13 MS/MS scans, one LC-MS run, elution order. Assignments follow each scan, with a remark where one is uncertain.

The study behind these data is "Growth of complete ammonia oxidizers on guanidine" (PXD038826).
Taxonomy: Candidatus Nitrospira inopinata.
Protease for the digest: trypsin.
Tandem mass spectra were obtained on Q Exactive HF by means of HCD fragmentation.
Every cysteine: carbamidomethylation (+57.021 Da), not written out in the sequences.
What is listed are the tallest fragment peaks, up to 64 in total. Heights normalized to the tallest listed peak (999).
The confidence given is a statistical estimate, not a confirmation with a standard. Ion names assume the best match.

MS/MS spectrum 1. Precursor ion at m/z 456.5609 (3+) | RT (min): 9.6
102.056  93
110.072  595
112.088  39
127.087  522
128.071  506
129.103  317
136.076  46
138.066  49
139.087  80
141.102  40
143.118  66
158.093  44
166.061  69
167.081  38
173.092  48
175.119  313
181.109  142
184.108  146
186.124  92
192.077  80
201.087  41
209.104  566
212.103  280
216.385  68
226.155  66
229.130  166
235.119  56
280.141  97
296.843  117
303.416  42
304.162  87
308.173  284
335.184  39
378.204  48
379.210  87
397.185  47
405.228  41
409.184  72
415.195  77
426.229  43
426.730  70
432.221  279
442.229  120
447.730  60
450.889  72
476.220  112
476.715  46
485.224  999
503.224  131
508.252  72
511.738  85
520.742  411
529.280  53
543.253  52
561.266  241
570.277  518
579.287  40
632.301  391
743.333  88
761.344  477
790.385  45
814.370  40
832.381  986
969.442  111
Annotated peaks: y1 +R = 175.119 | y2 +E = 304.162 | y3 +Q = 432.221 | y4 +E = 561.266 | y5 +A = 632.301 | y6 +E = 761.344 | y7 +A = 832.381 | y8 +H = 969.442 | y8²⁺ = 485.224 | y9²⁺ +A = 520.742 | y10²⁺ +V = 570.277 | b2 +GK(carb) = 229.130 | y1-NH3 = 158.093 | y3-NH3 = 415.195 | y4-H2O = 543.253 | y6-H2O = 743.333 | y7-H2O = 814.370 | y8-H2O²⁺ = 476.220 | y8-NH3²⁺ = 476.715 | y9-H2O²⁺ = 511.738 | b2-NH3 = 212.103 | b8-NH3 = 790.385 | prec-NH3³⁺ = 450.889 | int AE-CO = 173.092 | int AH-CO = 181.109 | int AE = 201.087 | int AH = 209.104 | int AHA = 280.141 | int VAH = 308.173 | int VAHA = 379.210 | int AHAE = 409.184 | imm. E = 102.056 | imm. H = 110.072 | imm. R-NH3 = 112.088
Suggested sequence: GK(carb)VAHAEAEQER, probability 90%
PTMs: carbamylation on K2
Chemical formula: C55H90N20O21

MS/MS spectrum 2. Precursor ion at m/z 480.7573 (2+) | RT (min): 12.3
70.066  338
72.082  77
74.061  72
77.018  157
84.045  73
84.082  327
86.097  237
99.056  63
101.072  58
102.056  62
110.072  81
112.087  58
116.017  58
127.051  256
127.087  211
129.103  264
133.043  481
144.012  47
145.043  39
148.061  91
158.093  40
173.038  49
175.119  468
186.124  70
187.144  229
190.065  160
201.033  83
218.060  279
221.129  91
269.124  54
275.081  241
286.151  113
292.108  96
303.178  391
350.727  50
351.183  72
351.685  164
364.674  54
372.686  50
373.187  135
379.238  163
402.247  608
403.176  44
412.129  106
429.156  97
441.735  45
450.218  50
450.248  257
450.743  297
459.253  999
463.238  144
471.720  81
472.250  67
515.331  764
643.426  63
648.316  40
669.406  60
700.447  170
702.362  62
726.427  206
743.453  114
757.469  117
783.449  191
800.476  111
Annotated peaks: y1 +R = 175.119 | y2 +Q = 303.178 | y3 +V = 402.247 | y4 +L = 515.331 | y6 +GK(carb) = 743.453 | y7 +G = 800.476 | b2 +CG = 218.060 | b3 +G = 275.081 | y1-NH3 = 158.093 | y2-NH3 = 286.151 | y5-NH3 = 669.406 | y6-NH3 = 726.427 | y7-NH3 = 783.449 | b4-NH3 = 429.156 | a1 = 133.043 | a2 = 190.065 | imm. V = 72.082 | imm. Q-NH3 = 84.045 | imm. L/I = 86.097 | imm. Q = 101.072 | imm. R-NH3 = 112.087
Suggested sequence: CGGK(carb)LVQR, probability 85% / something else, probability 15%
PTMs: carbamylation on K4
Chemical formula: C38H69N15O12S

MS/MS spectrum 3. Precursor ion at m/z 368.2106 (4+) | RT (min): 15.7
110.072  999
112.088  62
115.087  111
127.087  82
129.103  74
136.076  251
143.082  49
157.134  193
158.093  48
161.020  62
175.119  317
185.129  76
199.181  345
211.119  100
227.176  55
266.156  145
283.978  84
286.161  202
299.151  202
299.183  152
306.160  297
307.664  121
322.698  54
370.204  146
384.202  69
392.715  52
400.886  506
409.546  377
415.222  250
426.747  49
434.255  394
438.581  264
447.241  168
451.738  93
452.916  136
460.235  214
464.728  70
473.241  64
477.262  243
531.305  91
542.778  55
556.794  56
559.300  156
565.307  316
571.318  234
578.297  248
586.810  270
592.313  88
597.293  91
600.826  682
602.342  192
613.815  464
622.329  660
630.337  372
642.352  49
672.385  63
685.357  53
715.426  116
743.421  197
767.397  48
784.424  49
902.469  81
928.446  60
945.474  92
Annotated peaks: y1 +R = 175.119 | y2 +M = 306.160 | y3 +K(carb) = 477.262 | y4²⁺ +H = 307.664 | y5 +A = 685.357 | y7 +PY = 945.474 | y7²⁺ = 473.241 | y9²⁺ +AR = 586.810 | y10²⁺ +A = 622.329 | y10³⁺ = 415.222 | y11³⁺ +L = 452.916 | b2 +IL = 227.176 | y1-NH3 = 158.093 | y3-NH3 = 460.235 | y4-NH3 = 597.293 | y4-NH3²⁺ = 299.151 | y7-NH3 = 928.446 | y7-NH3²⁺ = 464.728 | y8-NH3²⁺ = 542.778 | y9-NH3²⁺ = 578.297 | y10-NH3²⁺ = 613.815 | a2 = 199.181 | int AA-CO = 115.087 | int AA = 143.082 | int LA-CO = 157.134 | int LA = 185.129 | int AAR = 299.183 | imm. H = 110.072 | imm. R-NH3 = 112.088 | imm. Y = 136.076
Suggested sequence: ILAARPYAHK(carb)MR, probability 75% / something else, probability 25%

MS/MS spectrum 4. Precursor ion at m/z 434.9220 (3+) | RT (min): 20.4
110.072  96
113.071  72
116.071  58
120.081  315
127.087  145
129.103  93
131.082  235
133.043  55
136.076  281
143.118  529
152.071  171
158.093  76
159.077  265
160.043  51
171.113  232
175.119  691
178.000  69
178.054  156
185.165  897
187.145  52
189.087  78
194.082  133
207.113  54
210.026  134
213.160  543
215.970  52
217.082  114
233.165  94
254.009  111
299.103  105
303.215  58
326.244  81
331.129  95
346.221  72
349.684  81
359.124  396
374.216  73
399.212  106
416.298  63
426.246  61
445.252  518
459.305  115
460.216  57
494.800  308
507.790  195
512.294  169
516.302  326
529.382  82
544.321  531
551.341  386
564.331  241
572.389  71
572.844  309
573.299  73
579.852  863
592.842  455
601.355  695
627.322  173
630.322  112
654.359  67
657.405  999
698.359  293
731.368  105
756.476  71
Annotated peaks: y1 +R = 175.119 | y2 +K(carb) = 346.221 | y3 +L = 459.305 | y4 +I = 572.389 | y8²⁺ = 516.302 | y9²⁺ +L = 572.844 | y10²⁺ +G = 601.355 | b2 +TG = 159.077 | b7 = 731.368 | y1-NH3 = 158.093 | y8-NH3²⁺ = 507.790 | y9-NH3²⁺ = 564.331 | y10-NH3²⁺ = 592.842 | a2 = 131.082 | int TRSD = 460.216
Suggested sequence: TGLTRSDILK(carb)R, probability 80% / something else, probability 20%

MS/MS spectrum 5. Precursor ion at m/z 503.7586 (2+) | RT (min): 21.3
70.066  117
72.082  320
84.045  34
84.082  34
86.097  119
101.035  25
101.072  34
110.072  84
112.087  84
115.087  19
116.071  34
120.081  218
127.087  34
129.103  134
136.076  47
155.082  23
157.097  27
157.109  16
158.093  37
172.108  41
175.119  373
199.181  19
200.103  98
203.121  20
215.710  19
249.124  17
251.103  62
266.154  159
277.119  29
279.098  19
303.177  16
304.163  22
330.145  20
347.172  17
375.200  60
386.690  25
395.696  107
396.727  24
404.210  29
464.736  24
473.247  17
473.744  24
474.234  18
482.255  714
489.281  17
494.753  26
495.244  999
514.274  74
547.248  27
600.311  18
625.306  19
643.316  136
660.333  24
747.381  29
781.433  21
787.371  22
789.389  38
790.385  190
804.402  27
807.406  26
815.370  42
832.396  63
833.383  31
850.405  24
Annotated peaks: y1 +R = 175.119 | y2 +E = 304.163 | y3 +A = 375.200 | y4²⁺ +R = 266.154 | y6 +FE = 807.406 | y6²⁺ = 404.210 | b1 +(carb)-G = 101.035 | b2 +V = 200.103 | b3 +F = 347.172 | b7 = 832.396 | y1-H2O = 157.109 | y1-NH3 = 158.093 | y4-NH3 = 514.274 | y5-NH3 = 643.316 | y6-NH3 = 790.385 | y6-NH3²⁺ = 395.696 | b7-NH3 = 815.370 | a2 = 172.108 | a7 = 804.402 | prec-H2O²⁺ = 494.753 | prec-NH3²⁺ = 495.244 | int FE-CO = 249.124 | int FE = 277.119 | imm. V = 72.082 | imm. E-H2O = 84.045 | imm. R-NH3 = 112.087 | imm. F = 120.081
Suggested sequence: (carb)-GVFERAER, probability 85% / something else, probability 15%
PTMs: carbamylation on the N-terminus
Chemical formula: C42H67N15O14

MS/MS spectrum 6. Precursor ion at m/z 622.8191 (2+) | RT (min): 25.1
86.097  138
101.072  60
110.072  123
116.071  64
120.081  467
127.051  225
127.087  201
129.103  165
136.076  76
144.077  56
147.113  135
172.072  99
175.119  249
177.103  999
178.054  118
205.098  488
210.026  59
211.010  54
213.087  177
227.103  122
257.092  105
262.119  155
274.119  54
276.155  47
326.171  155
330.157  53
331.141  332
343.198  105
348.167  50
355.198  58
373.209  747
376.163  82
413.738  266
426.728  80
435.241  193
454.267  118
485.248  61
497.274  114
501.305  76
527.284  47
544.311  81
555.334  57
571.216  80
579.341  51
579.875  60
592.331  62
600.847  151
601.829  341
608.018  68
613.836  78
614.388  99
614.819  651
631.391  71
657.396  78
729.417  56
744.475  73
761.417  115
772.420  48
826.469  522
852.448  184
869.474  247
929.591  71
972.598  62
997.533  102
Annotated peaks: y1 +K = 147.113 | y2 +E = 276.155 | y3 +P = 373.209 | y4 +K(carb) = 544.311 | y5 +L = 657.396 | y6 +D = 772.420 | y7 +P = 869.474 | y7²⁺ = 435.241 | b2 +GF = 205.098 | b3 +G = 262.119 | b4 +N = 376.163 | b9²⁺ = 485.248 | y1-H2O = 129.103 | y3-H2O = 355.198 | y4-NH3 = 527.284 | y7-NH3 = 852.448 | y7-NH3²⁺ = 426.728 | b6-NH3 = 571.216 | a2 = 177.103 | a4 = 348.167 | int GN-CO = 144.077 | int GN = 172.072 | int PD = 213.087 | int PE = 227.103 | int PDL = 326.171 | int PDLK(carb) = 497.274 | imm. L/I = 86.097 | imm. F = 120.081
Suggested sequence: GFGNPDLK(carb)PEK, probability 90%
PTMs: carbamylation on K8
Chemical formula: C55H85N15O18

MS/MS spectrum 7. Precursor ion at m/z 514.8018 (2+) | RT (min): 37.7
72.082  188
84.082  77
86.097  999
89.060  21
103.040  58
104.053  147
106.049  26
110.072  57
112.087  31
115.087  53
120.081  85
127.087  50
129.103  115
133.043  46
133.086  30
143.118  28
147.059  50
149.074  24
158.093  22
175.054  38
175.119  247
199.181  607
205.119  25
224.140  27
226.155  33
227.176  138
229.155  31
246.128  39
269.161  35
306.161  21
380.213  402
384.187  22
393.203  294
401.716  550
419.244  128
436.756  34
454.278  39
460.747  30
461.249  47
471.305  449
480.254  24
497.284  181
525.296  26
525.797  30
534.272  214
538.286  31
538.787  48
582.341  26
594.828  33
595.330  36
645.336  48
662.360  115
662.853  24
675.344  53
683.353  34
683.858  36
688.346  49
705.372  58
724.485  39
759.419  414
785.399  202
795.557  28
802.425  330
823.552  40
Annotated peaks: y1 +R = 175.119 | y2 +M = 306.161 | y3 +L = 419.244 | y4 +D = 534.272 | y5 +K(carb) = 705.372 | y6 +P = 802.425 | y6²⁺ = 401.716 | b2 +IL = 227.176 | y1-NH3 = 158.093 | y5-NH3 = 688.346 | y6-NH3 = 785.399 | y6-NH3²⁺ = 393.203 | a2 = 199.181 | int PK(carb) = 269.161 | int PK(carb)D = 384.187 | imm. L/I = 86.097 | imm. M = 104.053 | imm. R-NH3 = 112.087
Suggested sequence: ILPK(carb)DLMR, probability 90%
PTMs: carbamylation on K4
Chemical formula: C45H81N13O12S

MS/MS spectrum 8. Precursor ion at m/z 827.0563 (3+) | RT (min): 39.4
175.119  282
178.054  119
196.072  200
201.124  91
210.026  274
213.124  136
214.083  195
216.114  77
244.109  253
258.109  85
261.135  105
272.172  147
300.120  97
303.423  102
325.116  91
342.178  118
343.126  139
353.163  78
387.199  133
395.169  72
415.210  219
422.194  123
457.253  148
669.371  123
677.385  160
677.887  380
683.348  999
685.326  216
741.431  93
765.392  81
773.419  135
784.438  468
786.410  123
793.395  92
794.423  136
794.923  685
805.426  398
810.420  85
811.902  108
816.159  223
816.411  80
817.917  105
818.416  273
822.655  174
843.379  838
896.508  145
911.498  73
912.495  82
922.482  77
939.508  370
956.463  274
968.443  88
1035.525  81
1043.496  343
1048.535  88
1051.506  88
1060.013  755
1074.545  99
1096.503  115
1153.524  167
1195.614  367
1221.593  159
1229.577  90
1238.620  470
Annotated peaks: y1 +R = 175.119 | y2 +P = 272.172 | y4 +NA = 457.253 | y6 +PE = 683.348 | y6²⁺ = 342.178 | y7 +C = 843.379 | y7²⁺ = 422.194 | y8 +L = 956.463 | y9 +S = 1043.496 | y10 +W = 1229.577 | y19²⁺ = 1060.013 | b6 = 685.326 | b9 +PGE = 968.443 | b10 +Q = 1096.503 | b11 +G = 1153.524 | y19-NH3²⁺ = 1051.506 | b2-H2O = 214.083 | b3-H2O = 343.126
Suggested sequence: (carb)-STEPARPGEQGPWSLCPENAPR, probability 80% / something else, probability 20%

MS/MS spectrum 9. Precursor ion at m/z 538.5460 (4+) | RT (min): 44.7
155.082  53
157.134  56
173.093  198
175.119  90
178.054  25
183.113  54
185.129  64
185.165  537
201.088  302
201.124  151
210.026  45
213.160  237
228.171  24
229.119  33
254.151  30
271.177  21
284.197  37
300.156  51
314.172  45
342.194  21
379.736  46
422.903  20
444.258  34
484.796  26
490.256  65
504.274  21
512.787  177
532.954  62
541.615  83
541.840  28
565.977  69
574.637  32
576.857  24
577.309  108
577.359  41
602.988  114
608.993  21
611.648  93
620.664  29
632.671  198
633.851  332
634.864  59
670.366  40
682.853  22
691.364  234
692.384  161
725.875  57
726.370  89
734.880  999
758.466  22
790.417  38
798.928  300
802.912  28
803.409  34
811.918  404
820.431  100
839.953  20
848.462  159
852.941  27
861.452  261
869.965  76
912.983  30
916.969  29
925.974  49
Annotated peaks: none
Suggested sequence: no reliable match

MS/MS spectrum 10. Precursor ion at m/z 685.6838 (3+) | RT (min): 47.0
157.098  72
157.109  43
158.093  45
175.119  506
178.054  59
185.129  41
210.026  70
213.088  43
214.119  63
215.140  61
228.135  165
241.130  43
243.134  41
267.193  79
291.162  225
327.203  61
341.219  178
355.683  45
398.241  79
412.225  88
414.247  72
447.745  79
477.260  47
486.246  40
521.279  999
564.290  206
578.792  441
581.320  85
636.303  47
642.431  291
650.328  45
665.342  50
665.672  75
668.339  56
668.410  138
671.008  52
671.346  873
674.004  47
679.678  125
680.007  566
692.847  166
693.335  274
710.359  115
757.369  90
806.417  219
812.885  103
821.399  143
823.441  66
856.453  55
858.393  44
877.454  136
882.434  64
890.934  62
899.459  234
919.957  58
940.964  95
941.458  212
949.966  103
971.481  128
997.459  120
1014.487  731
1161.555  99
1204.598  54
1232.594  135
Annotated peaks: y1 +R = 175.119 | y4 +SYR = 581.320 | y4²⁺ = 291.162 | y5 +E = 710.359 | y5²⁺ = 355.683 | y6 +L = 823.441 | y6²⁺ = 412.225 | y7²⁺ +A = 447.745 | y8²⁺ +F = 521.279 | y9²⁺ +D = 578.792 | y10²⁺ +D = 636.303 | y11²⁺ +L = 692.847 | y12²⁺ +E = 757.369 | y13²⁺ +Q = 821.399 | y15²⁺ +TR = 949.966 | b1 +(carb)-L = 157.098 | b3 +TR = 414.247 | b5 +QE = 671.346 | b7 +LD = 899.459 | b8 +D = 1014.487 | b9 +F = 1161.555 | b10 +A = 1232.594 | b15²⁺ = 940.964 | y1-H2O = 157.109 | y1-NH3 = 158.093 | y3-NH3 = 477.260 | y4-NH3 = 564.290 | y5-NH3 = 693.335 | y6-NH3 = 806.417 | y7-NH3 = 877.454 | y13-NH3²⁺ = 812.885 | y14-NH3²⁺ = 890.934 | y15-NH3²⁺ = 941.458 | b7-NH3 = 882.434 | b8-NH3 = 997.459 | a10 = 1204.598 | prec-H2O³⁺ = 679.678 | prec-NH3³⁺ = 680.007 | int AL = 185.129 | int EL-CO = 215.140 | int EL = 243.134
Suggested sequence: (carb)-LTRQELDDFALESYRR, probability 55% / something else, probability 45%

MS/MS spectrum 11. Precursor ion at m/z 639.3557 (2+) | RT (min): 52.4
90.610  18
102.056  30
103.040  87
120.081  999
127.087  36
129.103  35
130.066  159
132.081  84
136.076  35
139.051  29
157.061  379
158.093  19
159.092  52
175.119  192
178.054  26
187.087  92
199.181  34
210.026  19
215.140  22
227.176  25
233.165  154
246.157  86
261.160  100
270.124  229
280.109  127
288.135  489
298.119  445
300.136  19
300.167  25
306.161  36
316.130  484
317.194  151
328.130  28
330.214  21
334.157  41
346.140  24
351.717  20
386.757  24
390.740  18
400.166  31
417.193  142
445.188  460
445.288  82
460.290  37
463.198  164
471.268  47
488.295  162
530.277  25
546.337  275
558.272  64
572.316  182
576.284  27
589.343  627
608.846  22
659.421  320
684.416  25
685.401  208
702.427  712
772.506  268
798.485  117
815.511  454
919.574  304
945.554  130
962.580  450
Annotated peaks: y1 +R = 175.119 | y2 +A = 246.157 | y3 +A = 317.194 | y4 +K(carb) = 488.295 | y5 +T = 589.343 | y6 +L = 702.427 | y6²⁺ = 351.717 | y7 +L = 815.511 | y8 +F = 962.580 | b2 +EW = 316.130 | b3 +F = 463.198 | b4 +L = 576.284 | y1-NH3 = 158.093 | y3-NH3 = 300.167 | y4-NH3 = 471.268 | y5-NH3 = 572.316 | y6-H2O = 684.416 | y6-NH3 = 685.401 | y7-NH3 = 798.485 | y8-NH3 = 945.554 | b2-H2O = 298.119 | b3-H2O = 445.188 | b4-H2O = 558.272 | a1 = 102.056 | a2 = 288.135 | int LL-CO = 199.181 | int LT = 215.140 | int LL = 227.176 | int FL-CO = 233.165 | int FL = 261.160 | int WF-CO = 306.161 | int WF = 334.157 | imm. F = 120.081 | imm. W = 159.092
Suggested sequence: EWFLLTK(carb)AAR, probability 90%
PTMs: carbamylation on K7
Chemical formula: C60H92N16O15

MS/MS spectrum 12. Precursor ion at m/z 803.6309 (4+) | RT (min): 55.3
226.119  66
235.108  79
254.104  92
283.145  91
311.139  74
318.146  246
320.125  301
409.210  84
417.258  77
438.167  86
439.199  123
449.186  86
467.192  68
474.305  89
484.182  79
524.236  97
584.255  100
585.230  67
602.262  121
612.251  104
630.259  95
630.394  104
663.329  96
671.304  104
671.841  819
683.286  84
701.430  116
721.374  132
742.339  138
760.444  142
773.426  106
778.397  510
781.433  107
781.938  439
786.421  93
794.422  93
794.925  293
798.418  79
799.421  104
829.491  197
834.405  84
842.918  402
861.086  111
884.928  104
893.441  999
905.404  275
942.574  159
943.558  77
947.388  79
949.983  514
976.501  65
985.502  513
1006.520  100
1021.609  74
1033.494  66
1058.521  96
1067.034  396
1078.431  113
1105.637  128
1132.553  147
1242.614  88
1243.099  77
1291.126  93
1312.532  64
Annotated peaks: y3 +KNR = 417.258 | y11²⁺ = 671.841 | y12²⁺ +V = 721.374 | y13²⁺ +N = 778.397 | y14²⁺ +E = 842.918 | y15²⁺ +T = 893.441 | y16²⁺ +L = 949.983 | y17²⁺ +A = 985.502 | y18²⁺ +Y = 1067.034 | y19²⁺ +M = 1132.553 | y22²⁺ +PGY = 1291.126 | y22³⁺ = 861.086 | b3 +FGD = 320.125 | b4 +F = 467.192 | b5 +Y = 630.259 | b8 +PGY = 947.388 | b9 +M = 1078.431 | b11 +YA = 1312.532 | y11-NH3²⁺ = 663.329 | y14-NH3²⁺ = 834.405 | y15-NH3²⁺ = 884.928 | y17-H2O²⁺ = 976.501 | y18-NH3²⁺ = 1058.521 | b4-H2O = 449.186 | b5-H2O = 612.251 | a4 = 439.199 | a5 = 602.262 | int YA = 235.108 | int FY-CO = 283.145 | int FY = 311.139 | int YPG = 318.146 | int PGYMYA = 683.286
Suggested sequence: FGDFYPGYMYALTENVPGVREEEEKNR at M+1, probability 99%
PTMs: none
Chemical formula: C144H208N36O46S

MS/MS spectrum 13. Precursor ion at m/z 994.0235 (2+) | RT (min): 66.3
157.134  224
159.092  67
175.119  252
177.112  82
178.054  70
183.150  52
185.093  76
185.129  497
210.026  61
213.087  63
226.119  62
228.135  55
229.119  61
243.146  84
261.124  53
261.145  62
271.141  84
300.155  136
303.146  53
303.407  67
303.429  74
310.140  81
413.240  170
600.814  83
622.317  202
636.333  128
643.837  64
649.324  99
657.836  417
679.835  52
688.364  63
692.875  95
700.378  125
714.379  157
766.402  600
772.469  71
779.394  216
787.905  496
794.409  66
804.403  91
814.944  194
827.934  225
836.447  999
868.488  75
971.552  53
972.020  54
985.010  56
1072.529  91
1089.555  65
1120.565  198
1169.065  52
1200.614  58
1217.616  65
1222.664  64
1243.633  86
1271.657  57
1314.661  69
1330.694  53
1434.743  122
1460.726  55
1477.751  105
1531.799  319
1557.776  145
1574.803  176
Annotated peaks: y2 +IE = 261.145 | y12 = 1477.751 | y13 +P = 1574.803 | y13²⁺ = 787.905 | b2 +IA = 185.129 | b4 +LD = 413.240 | y12-NH3 = 1460.726 | y13-NH3 = 1557.776 | y13-NH3²⁺ = 779.394 | a2 = 157.134 | prec-H2O²⁺ = 985.010 | int ALD = 300.155 | int DPP = 310.140
Suggested sequence: IALDPPDLTNRFMK(carb)AIE, probability 25% / something else, probability 75%